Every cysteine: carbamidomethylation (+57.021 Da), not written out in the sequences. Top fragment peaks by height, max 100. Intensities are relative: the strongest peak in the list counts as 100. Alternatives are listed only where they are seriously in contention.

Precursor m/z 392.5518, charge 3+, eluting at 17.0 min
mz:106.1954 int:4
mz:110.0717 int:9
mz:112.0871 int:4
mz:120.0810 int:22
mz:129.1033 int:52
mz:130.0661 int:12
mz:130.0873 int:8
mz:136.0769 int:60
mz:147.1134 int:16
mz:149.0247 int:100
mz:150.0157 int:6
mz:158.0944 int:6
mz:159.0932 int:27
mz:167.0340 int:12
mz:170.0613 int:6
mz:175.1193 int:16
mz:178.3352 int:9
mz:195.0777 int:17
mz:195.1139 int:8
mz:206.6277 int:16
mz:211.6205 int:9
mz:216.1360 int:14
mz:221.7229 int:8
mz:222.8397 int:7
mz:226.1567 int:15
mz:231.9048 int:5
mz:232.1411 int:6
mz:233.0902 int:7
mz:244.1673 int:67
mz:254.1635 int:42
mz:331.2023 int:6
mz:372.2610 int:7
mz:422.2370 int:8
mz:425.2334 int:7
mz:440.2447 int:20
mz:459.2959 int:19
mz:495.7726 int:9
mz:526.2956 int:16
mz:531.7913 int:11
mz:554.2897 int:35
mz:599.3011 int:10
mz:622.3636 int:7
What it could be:
1. RPWNYSKPK | firm, 99%
Modified residues: none | Explained intensity: 57% | Backbone bonds with an ion: 7 of 8 | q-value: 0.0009 | Species: Homo sapiens
Ions assigned:
m/z 147.1134: y1
m/z 244.1673: y2
m/z 372.2610: y3
m/z 459.2959: y4
m/z 622.3636: y5
m/z 254.1635: b2
m/z 440.2447: b3
m/z 554.2897: b4
m/z 129.1033: y1-H2O
m/z 130.0873: y1-NH3
m/z 226.1567: y2-H2O
m/z 422.2370: b3-H2O
m/z 211.6205: b3-H2O++
m/z 526.2956: a4
m/z 216.1360: int. SK
m/z 112.0871: imm(R-NH3)
m/z 136.0769: imm(Y)
m/z 159.0932: imm(W)

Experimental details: The sample analysed here came from Homo sapiens. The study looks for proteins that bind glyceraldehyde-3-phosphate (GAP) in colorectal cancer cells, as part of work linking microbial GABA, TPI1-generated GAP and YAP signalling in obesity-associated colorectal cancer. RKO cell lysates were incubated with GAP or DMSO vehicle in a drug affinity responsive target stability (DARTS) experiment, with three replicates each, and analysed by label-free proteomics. Recorded for this sample: strain: RKO; material: cell lysate; health: colorectal cancer; treatment: vehicle (DMSO). Proteolysis: trypsin. Instrument: Orbitrap Fusion Lumos; fragmentation: HCD.